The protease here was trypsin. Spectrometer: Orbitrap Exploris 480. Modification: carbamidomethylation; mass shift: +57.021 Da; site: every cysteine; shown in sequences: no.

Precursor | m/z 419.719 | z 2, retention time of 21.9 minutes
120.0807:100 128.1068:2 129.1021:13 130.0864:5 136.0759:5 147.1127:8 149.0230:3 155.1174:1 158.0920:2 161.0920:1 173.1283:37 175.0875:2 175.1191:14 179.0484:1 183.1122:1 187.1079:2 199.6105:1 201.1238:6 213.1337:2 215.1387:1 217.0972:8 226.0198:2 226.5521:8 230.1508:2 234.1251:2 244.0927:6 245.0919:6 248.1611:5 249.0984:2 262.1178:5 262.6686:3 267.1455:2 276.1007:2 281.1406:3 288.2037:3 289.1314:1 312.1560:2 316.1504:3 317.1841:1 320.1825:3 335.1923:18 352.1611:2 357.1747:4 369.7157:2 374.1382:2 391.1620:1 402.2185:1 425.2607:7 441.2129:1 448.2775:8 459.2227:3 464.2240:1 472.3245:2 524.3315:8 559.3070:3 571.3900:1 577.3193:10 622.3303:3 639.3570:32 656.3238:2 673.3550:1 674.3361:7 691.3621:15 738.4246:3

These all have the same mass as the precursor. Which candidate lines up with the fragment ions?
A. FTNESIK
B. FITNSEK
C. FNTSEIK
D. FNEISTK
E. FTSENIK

FNEISTK (D). Match counts for b and y ions: 2 for A, 2 for B, 4 for C, 8 for D and 2 for E.

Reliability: firm
Fragment assignments: 120.0807 Imm-F | 173.1283 internal IS-CO | 335.1923 y(3) | 691.3621 y(6) | 129.1021 y(1)-H2O | 577.3193 y(5) | 147.1127 y(1) | 448.2775 y(4) | 674.3361 y(6)-NH3 | 244.0927 internal NE | 245.0919 b(2)-NH3 | 201.1238 internal IS | 262.1178 b(2) | 248.1611 y(2) | 130.0864 y(1)-NH3 | 357.1747 internal NEI | 559.3070 y(5)-H2O | 234.1251 a(2) | 374.1382 b(3)-NH3 | 230.1508 y(2)-H2O | 317.1841 y(3)-H2O | 673.3550 y(6)-H2O | 391.1620 b(3) | 183.1122 internal IS-H2O